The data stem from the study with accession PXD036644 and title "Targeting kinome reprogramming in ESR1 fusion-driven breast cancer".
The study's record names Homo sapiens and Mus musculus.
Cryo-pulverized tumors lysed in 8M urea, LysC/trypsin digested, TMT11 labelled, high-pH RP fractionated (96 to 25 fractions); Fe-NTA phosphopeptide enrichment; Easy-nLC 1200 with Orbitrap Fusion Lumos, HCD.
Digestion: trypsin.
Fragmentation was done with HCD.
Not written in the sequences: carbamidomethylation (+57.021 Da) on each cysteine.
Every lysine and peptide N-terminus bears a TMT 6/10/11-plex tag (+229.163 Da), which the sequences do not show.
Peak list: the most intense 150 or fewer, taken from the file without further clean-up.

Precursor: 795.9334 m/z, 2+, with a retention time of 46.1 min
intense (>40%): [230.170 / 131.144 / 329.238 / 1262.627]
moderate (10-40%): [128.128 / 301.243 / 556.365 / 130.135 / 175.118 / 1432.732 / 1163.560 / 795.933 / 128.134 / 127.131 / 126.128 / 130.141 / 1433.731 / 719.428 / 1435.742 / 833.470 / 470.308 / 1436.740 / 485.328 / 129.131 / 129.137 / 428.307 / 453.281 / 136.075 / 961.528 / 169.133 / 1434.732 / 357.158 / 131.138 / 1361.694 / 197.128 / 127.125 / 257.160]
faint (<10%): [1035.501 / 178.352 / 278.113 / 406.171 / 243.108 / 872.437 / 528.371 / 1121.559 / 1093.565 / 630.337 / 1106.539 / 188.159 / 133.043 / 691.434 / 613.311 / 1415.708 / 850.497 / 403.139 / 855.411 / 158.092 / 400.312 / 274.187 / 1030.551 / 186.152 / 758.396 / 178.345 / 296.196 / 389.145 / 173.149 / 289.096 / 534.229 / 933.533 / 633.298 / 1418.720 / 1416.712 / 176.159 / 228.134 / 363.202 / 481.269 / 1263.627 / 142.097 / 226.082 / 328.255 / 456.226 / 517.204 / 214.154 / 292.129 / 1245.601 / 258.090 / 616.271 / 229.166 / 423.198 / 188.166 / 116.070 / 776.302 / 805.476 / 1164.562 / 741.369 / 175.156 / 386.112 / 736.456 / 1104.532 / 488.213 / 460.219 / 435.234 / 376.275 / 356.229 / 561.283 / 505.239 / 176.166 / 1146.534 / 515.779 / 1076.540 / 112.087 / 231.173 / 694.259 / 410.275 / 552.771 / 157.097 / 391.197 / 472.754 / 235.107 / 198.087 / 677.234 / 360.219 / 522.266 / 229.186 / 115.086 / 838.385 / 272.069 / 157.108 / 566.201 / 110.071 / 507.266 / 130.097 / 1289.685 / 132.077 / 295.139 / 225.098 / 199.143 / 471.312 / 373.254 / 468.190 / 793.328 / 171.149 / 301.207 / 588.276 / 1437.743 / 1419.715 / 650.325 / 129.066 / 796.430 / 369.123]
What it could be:
- VVGAYNQCPVVR - confident
Modified residues: only the fixed ones
Chemical formula: C67[13C]4H116N19[15N]O19S
Error: -1.8 ppm
Intensity explained: 78%
Bonds covered: 11 of 11
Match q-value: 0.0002
Source protein: GH3 domain-containing protein (GHDC, Q8N2G8)
Position in protein: 370-381
Residues the ladder does not order: none
Assignments: whole tag = 230.170; reporter ion = 131.144; b1+ = 329.238; y11+ = 1262.627; reporter ion = 128.128; a1+ = 301.243; b4+ = 556.365; reporter ion = 130.135; y1+ = 175.118; y10+ = 1163.560; precursor++ = 795.933; reporter ion = 128.134; reporter ion = 127.131; reporter ion = 126.128; reporter ion = 130.141; b5+ = 719.428; b6+ = 833.470; y4+ = 470.308; b3+ = 485.328; reporter ion = 129.131; reporter ion = 129.137; b2+ = 428.307; y4-NH3+ = 453.281; imm(Y) = 136.075; b7+ = 961.528; int PV-CO = 169.133; int CPV = 357.158; reporter ion = 131.138; int PV = 197.128; reporter ion = 127.125; y2-NH3+ = 257.160; y8+ = 1035.501; int YN = 278.113; int YNQ = 406.171; int NQ = 243.108; y7+ = 872.437; a4+ = 528.371; b8+ = 1121.559; a8+ = 1093.565; y5+ = 630.337; y9+ = 1106.539; imm(C(cam)) = 133.043; a5+ = 691.434; y5-NH3+ = 613.311; int NQC = 403.139; y7-NH3+ = 855.411; y1-NH3+ = 158.092; a2+ = 400.312; y2+ = 274.187; y6+ = 758.396; int PVV = 296.196; int QC = 289.096; a7+ = 933.533; int VGA = 228.134; y11+ iso1 = 1263.627; int CPVV = 456.226; int GAY = 292.129; y11-NH3+ = 1245.601; int CP = 258.090; a6+ = 805.476; y10+ iso1 = 1164.562; y6-NH3+ = 741.369; b8-NH3+ = 1104.532; y3-NH3+ = 356.229; y10-NH3+ = 1146.534; imm(R-NH3) = 112.087; whole tag iso1 = 231.173; int VG = 157.097; int VGAY = 391.197; int AY = 235.107; y1-H2O+ = 157.108; int YNQC = 566.201; int VV = 199.143; y4+ iso1 = 471.312; y3+ = 373.254; int VV-CO = 171.149; int GA = 129.066; precursor++ iso1 = 796.430